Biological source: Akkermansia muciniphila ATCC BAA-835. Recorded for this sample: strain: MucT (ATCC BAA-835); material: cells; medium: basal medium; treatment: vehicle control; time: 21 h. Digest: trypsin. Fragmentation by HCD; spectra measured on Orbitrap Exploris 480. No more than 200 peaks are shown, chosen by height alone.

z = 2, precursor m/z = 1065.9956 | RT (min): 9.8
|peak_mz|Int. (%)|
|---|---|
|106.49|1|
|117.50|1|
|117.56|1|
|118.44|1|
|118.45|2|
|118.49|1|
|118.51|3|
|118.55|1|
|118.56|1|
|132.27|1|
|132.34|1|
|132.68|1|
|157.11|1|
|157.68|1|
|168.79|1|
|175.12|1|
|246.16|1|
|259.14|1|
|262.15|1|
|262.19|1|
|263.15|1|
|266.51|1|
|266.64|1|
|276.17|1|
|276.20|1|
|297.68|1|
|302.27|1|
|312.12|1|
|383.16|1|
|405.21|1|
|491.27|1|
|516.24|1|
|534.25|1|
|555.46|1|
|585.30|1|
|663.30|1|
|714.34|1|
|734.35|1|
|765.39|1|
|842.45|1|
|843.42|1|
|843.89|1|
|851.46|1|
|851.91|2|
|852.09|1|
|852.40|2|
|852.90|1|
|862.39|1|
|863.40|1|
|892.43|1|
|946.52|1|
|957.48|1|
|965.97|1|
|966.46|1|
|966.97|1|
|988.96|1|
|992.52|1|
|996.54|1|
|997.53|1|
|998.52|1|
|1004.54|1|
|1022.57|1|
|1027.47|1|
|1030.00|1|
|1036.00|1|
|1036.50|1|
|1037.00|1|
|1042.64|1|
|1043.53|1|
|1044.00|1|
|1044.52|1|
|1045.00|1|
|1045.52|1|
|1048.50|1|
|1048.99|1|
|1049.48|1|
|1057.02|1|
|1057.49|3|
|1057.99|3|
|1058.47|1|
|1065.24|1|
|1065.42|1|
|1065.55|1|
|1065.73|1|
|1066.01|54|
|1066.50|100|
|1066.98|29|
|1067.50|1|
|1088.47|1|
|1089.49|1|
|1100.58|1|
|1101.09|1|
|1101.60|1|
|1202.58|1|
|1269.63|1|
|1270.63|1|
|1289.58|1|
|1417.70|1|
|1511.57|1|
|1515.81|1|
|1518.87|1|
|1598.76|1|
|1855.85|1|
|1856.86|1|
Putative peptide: AEIDREKSNPEQAEEETR
Est. probability: 0.99
Not ruled out: -
Cleavages seen: 13 of 17; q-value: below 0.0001; Order taken from the database: A1-E2, I3-D4, S8-N9, P10-E11
Annotation:
175.12 → y1 +R
276.17 → y2 +T
405.21 → y3 +E
534.25 → y4 +E
663.30 → y5 +E
734.35 → y6 +A
862.39 → y7 +Q
1088.47 → y9 +PE
1289.58 → y11 +SN
851.91 → y14^2 +REK
965.97 → y16^2 +ID
585.30 → b5
714.34 → b6 +E
842.45 → b7 +K
1043.53 → b9 +SN
1269.63 → b11 +PE
1855.85 → b16
157.11 → y1-H2O
259.14 → y2-NH3
516.24 → y4-H2O
1057.02 → p-H2O^2
1057.49 → p-NH3^2
1066.01 → p^2
852.40 → y14^2 iso1
852.90 → y14^2 iso2
1057.99 → p-NH3^2 iso1
1270.63 → b11 iso1
1856.86 → b16 iso1